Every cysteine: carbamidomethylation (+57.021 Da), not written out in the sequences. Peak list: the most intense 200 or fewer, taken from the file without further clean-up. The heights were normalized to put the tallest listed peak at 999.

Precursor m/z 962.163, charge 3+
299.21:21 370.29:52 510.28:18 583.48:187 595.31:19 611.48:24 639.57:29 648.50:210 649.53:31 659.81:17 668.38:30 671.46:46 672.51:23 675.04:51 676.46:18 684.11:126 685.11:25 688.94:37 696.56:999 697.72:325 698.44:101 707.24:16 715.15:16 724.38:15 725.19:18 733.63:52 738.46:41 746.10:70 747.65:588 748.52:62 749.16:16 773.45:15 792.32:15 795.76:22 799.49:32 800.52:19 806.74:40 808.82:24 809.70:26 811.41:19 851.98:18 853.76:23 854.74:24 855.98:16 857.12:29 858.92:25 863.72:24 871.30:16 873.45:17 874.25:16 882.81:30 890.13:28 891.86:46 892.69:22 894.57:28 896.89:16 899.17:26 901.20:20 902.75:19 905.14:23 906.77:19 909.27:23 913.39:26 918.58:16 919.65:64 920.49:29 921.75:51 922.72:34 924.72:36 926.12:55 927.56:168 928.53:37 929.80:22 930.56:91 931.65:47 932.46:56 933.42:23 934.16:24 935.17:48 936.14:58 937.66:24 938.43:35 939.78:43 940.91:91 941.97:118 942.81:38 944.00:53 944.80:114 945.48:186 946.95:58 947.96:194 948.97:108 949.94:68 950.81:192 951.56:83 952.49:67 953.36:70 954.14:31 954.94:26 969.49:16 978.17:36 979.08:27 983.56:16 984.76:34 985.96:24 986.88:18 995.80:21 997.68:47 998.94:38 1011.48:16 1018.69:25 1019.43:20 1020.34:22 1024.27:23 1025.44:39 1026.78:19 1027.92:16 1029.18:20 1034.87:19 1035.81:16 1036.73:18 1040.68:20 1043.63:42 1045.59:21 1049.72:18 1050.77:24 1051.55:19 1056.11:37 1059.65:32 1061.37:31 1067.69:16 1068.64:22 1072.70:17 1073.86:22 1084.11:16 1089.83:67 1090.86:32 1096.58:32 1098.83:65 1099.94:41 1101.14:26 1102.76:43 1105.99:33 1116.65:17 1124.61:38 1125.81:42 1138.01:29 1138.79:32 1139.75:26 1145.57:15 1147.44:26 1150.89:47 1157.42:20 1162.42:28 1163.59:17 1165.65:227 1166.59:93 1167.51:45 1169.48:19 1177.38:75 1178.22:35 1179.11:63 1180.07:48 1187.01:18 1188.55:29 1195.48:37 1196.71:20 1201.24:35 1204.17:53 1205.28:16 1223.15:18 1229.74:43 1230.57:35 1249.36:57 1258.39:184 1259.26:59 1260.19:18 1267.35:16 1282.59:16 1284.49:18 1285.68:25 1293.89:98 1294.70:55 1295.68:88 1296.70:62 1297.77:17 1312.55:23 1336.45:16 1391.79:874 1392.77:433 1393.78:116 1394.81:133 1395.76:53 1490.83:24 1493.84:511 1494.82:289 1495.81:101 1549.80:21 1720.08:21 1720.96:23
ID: [Carbamyl]-AALAGGTTMIIDHVVPEPGSSLLTSFEK, probability 0.85; else anything else, probability 0.15
Molecular formula: C127H206N32O42S; Theoretical neutral mass: 2883.4688 Da; Matched intensity: 44%; Bonds covered: 10 of 27; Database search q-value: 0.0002; From protein: Dihydropyrimidinase-related protein 1 (Crmp1, P97427); Protein positions: 95-122; Precursor neutral mass: 2883.467 Da
Fragment assignments: 611.48 y5, 1068.64 y10, 1165.65 y11, 583.48 y11(2+), 1391.79 y13, 696.56 y13(2+), 1490.83 y14, 1258.39 y24(2+), 1293.89 y25(2+), 299.21 b3, 370.29 b4, 930.56 b10, 1043.63 b11, 1295.68 b13, 648.50 b13(2+), 1394.81 b14, 1493.84 b15, 747.65 b15(2+), 1720.08 b17, 931.65 b10 iso1, 1166.59 y11 iso1, 1296.70 b13 iso1, 1392.77 y13 iso1, 1395.76 b14 iso1, 1494.82 b15 iso1, 1720.96 b17 iso1

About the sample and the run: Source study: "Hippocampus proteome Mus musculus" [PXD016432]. Source species: Mus musculus. The enzyme used for digestion was trypsin. MS2 spectra: CID, acquired on Orbitrap Fusion ETD. Expect fragment mass errors of up to 0.5 m/z.